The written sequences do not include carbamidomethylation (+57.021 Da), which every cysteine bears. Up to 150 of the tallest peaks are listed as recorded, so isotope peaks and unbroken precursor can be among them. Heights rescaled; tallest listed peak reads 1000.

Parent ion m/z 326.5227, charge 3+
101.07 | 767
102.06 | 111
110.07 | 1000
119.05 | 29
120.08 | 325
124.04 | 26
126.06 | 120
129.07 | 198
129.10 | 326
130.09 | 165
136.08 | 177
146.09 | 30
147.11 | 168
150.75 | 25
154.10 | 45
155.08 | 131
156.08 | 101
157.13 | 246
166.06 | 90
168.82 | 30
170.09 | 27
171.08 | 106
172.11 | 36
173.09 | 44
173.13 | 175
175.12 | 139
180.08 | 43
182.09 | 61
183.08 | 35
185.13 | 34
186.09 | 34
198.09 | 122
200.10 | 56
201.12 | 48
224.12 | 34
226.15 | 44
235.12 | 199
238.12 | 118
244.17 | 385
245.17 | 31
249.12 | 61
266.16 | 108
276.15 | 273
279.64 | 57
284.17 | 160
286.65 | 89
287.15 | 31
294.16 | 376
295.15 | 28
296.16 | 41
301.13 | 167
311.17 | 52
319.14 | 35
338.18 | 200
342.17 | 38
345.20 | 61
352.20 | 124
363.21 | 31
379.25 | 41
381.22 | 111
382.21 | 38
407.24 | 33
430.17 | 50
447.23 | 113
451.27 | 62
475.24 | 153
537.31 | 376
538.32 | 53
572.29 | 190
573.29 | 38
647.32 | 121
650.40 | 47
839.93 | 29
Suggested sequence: GAQAIGVHPK, 98%
PTMs: none; Molecular formula: C43H72N14O12; Monoisotopic mass: 976.5454 Da; Error: +0.9 ppm; Protein match: Fatty acid synthase subunit alpha (cel-1, V5IMT9); Location: 1622-1631; Taxon: Neurospora crassa
Fragment assignments:
a2: 101.07
Imm-H: 110.07
b2: 129.07
y1-H2O: 129.10
y1-NH3: 130.09
y1: 147.11
y2-H2O: 226.15
y2: 244.17
y2 isotope: 245.17
int. GVH: 294.16
y3-H2O: 363.21
y3: 381.22
int. IGVH: 407.24
y5: 537.31
y5 isotope: 538.32
y6: 650.40

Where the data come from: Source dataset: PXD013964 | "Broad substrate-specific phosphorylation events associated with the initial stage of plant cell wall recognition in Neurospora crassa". Origin (species): Neurospora crassa. Sample conditions: strain: FGSC 2489; genotype: wild type; medium: Vogel's salts, pre-grown on 2% sucrose; treatment: D-galacturonic acid + L-rhamnose; dose: 1 mM each; time: 2 minute. Protease: trypsin. Spectra were acquired on Q Exactive.